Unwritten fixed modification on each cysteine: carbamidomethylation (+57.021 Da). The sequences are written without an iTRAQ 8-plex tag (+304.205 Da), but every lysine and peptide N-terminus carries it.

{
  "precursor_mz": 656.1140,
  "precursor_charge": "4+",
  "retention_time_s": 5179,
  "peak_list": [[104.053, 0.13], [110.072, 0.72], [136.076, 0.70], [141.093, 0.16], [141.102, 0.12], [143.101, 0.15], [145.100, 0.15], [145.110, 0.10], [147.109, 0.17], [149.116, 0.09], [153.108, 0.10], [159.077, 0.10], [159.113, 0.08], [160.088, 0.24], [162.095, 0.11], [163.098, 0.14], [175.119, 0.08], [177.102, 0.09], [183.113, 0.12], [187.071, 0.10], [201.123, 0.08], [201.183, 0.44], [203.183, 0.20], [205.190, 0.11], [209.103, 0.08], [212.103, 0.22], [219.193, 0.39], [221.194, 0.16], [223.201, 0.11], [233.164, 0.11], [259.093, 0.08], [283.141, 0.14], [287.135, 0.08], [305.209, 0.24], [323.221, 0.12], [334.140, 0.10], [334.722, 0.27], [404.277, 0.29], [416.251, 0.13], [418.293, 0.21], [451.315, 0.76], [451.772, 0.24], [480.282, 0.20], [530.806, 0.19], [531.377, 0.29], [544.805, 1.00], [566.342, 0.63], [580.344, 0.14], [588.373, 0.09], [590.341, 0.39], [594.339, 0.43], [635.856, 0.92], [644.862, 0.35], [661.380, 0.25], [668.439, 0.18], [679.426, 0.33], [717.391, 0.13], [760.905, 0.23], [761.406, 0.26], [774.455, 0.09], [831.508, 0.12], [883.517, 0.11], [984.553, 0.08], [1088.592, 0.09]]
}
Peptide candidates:
#1 LLHYAGEVTYSVTGFLDK: very high
Formula: C108[13C]14H189N27[15N]2O34; Calculated monoisotopic mass: 2620.4362 Da; Precursor mass error: -3.6 ppm; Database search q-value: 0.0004; From protein: Unconventional myosin-Ic (MYO1C, O00159); Protein positions: 544-561; Protein's organism: Homo sapiens; Stretches of unproven order: Y10-V12, G14-F15
Peak identities: {"H immonium": 110.072, "Y immonium": 136.076, "int TG": 159.077, "int VT-H2O": 183.113, "int GE": 187.071, "int VT": 201.123, "cleaved tag": 305.209, "b3++": 334.722, "b4++": 416.251, "b1": 418.293, "y1": 451.315, "b5++": 451.772, "b6++": 480.282, "b2": 531.377, "b7++": 544.805, "y2": 566.342, "b8++": 594.339, "b9-H2O++": 635.856, "b9++": 644.862, "b3": 668.439, "y3": 679.426, "b10-H2O++": 717.391, "b11-H2O++": 760.905, "b11-H2O++ isotope": 761.406, "b4": 831.508, "y5": 883.517, "y6": 984.553, "b7": 1088.592}

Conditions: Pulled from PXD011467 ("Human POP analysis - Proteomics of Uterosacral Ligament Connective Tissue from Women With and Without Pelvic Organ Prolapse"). The sample under study is from Homo sapiens. The sample: material: uterosacral ligament connective tissue. The digest was prepared with trypsin. The measurements were made on Q Exactive.